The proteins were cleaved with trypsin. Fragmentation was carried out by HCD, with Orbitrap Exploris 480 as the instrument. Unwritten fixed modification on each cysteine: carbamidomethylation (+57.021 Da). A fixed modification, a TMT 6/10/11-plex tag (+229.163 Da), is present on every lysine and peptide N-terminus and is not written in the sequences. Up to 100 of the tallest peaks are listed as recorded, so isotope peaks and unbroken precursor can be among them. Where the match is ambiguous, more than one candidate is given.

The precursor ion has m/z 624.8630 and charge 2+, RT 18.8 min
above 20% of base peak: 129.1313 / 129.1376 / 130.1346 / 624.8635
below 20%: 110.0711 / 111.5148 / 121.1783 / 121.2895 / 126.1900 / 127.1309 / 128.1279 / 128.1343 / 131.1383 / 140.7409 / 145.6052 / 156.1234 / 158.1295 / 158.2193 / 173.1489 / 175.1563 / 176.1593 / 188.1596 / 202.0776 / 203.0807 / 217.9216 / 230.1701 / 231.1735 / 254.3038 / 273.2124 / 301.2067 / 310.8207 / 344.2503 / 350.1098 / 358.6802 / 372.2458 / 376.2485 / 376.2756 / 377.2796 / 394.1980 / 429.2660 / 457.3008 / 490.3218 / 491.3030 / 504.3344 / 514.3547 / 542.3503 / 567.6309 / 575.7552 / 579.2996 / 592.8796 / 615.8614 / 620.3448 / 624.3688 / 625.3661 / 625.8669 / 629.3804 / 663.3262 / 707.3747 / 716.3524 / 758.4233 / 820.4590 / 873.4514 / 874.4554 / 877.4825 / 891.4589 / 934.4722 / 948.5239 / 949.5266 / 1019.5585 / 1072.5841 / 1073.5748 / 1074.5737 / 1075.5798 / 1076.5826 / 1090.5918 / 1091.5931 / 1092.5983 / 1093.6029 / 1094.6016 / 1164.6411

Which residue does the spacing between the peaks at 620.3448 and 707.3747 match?
The gap is 87.0299, which matches serine (S), residue mass 87.0320.

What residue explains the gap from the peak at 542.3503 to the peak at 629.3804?
The gap equals 87.0301 and corresponds to serine (S), which has a residue mass of 87.0320.

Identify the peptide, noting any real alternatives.
AAGISEDK
Est. probability: 99%

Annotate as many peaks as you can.
reporter ion = 127.1309, reporter ion = 128.1279, reporter ion = 128.1343, reporter ion = 129.1313, reporter ion = 129.1376, reporter ion = 130.1346, reporter ion = 131.1383, whole tag = 230.1701, whole tag iso1 = 231.1735, a1 = 273.2124, b1 = 301.2067, a2 = 344.2503, b2 = 372.2458, y1 = 376.2756, y1 iso1 = 377.2796, b3 = 429.2660, y2 = 491.3030, a4 = 514.3547, b4 = 542.3503, prec-H2O++ = 615.8614, y3 = 620.3448, prec++ = 624.8635, prec++ iso1 = 625.3661, prec++ iso2 = 625.8669, b5 = 629.3804, y4 = 707.3747, b6 = 758.4233, y5 = 820.4590, b7 = 873.4514, b7 iso1 = 874.4554, y6 = 877.4825, y7 = 948.5239, y7 iso1 = 949.5266

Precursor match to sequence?
Theoretical m/z 624.8636; mass error -1.0 ppm.

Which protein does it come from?
Small ribosomal subunit protein uS13 (rpsM, A0A0N0IVD8, Chryseobacterium indologenes), residues 36 to 43 (shared; other genes: 1).